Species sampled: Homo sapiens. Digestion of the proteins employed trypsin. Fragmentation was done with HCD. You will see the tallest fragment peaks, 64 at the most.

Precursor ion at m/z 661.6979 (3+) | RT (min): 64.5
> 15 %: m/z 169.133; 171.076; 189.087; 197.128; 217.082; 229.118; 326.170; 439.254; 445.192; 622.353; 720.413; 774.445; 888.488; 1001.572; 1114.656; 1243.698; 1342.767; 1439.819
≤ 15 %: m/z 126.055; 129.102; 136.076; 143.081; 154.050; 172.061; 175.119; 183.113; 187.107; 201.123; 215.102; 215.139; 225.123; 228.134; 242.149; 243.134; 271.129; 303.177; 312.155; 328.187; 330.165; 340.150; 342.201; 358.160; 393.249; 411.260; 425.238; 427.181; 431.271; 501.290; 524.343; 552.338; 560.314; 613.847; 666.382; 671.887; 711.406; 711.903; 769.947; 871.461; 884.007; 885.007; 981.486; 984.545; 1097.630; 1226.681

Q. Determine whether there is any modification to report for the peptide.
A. Nope.

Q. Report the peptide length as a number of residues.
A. 17 amino acid residues.

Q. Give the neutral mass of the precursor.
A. 1982.072 Da, calculated as (m/z − 1.00728) × 3.

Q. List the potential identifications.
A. SELDVPVEILNITEKQR (99%)

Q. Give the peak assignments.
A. 169.133 [int. VP-CO], 175.119 [y1], 187.107 [int. DV-CO], 189.087 [a2], 197.128 [int. VP], 201.123 [int. LD-CO], 215.102 [int. DV], 215.139 [int. IT], 217.082 [b2], 225.123 [int. EL-H2O], 228.134 [int. LN], 229.118 [int. LD], 243.134 [int. EL], 303.177 [y2], 312.155 [b3-H2O], 326.170 [int. PVE], 328.187 [int. LDV], 330.165 [b3], 340.150 [int. ELD-H2O], 342.201 [int. VEI], 358.160 [int. ELD], 425.238 [int. LDVP], 427.181 [b4-H2O], 431.271 [y3], 439.254 [int. PVEI], 445.192 [b4], 501.290 [y8(2+)], 552.338 [int. PVEIL], 560.314 [y4], 622.353 [y10(2+)], 666.382 [int. PVEILN], 671.887 [y11(2+)], 711.406 [y12-H2O(2+)], 711.903 [y12-NH3(2+)], 720.413 [y12(2+)], 769.947 [y13(2+)], 774.445 [y6], 871.461 [y7-NH3], 884.007 [y15(2+)], 888.488 [y7], 984.545 [y8-NH3], 1001.572 [y8], 1097.630 [y9-NH3], 1114.656 [y9], 1226.681 [y10-NH3], 1243.698 [y10], 1342.767 [y11], 1439.819 [y12]

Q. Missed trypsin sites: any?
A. Missed after K15; count 1.